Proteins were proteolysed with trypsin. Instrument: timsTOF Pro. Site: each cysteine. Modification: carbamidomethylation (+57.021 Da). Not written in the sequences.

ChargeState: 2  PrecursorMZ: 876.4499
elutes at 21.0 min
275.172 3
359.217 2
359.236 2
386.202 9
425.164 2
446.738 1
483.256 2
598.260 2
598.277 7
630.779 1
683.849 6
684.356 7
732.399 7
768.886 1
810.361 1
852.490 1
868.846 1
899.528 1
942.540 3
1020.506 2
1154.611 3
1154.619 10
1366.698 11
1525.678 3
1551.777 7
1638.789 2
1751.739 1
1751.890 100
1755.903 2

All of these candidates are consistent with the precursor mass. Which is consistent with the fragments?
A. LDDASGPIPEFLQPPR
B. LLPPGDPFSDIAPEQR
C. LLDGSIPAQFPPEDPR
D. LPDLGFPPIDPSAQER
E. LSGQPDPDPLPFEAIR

Option E: LSGQPDPDPLPFEAIR.

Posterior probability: 99%
Labelled peaks:
precursor	1751.890
y12	1366.698
y10	1154.619
b4	386.202
b6	598.277
y14	1551.777
y12²⁺ iso1	684.356
y6	732.399
y12²⁺	683.849
y8	942.540
b10	1020.506
y15	1638.789
b5	483.256
int PDPD	425.164
y3	359.236
b8	810.361